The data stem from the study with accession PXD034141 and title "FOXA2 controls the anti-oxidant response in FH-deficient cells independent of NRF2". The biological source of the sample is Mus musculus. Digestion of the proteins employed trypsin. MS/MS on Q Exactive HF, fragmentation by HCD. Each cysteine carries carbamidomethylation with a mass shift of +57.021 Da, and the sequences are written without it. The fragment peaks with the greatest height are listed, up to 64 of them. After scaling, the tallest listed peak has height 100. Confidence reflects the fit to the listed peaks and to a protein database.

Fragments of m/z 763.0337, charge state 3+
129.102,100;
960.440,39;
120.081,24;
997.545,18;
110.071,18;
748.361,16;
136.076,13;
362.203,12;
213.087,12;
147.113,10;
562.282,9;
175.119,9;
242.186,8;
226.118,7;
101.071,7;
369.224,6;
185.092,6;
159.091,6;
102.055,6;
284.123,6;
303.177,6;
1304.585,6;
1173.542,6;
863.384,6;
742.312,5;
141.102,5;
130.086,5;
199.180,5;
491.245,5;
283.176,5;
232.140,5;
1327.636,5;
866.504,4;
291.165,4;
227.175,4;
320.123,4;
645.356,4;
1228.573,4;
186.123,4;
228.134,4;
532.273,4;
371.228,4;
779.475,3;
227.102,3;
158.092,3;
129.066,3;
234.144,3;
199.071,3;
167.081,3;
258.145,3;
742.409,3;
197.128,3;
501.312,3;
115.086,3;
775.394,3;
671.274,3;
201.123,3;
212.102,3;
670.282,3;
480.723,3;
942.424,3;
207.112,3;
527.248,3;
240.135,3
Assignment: LKEEFQHAMGGVPDWAEAGSK 99%
Modified residues: none | Formula: C101H151N27O32S | Monoisotopic mass: 2286.0739 Da | Matched intensity: 62% | Cleavages seen: 15 of 20 | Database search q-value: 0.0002 | Taxon: Mus musculus | Residues whose order the peaks leave open: L1-K2, E4-Q6, H7-A8
Identified fragments:
- 101.071: Q immonium
- 102.055: E immonium
- 110.071: H immonium
- 120.081: F immonium
- 129.102: y1-H2O
- 130.086: y1-NH3
- 147.113: y1
- 159.091: W immonium
- 234.144: y2
- 242.186: b2
- 291.165: y3
- 362.203: y4
- 371.228: b3
- 480.723: y9(2+)
- 491.245: y5
- 562.282: y6
- 670.282: PDWAEA internal
- 748.361: y7
- 775.394: b6
- 863.384: y8
- 942.424: y9-H2O
- 960.440: y9
- 1173.542: y12
- 1228.573: b11
- 1304.585: y13
- 1327.636: b12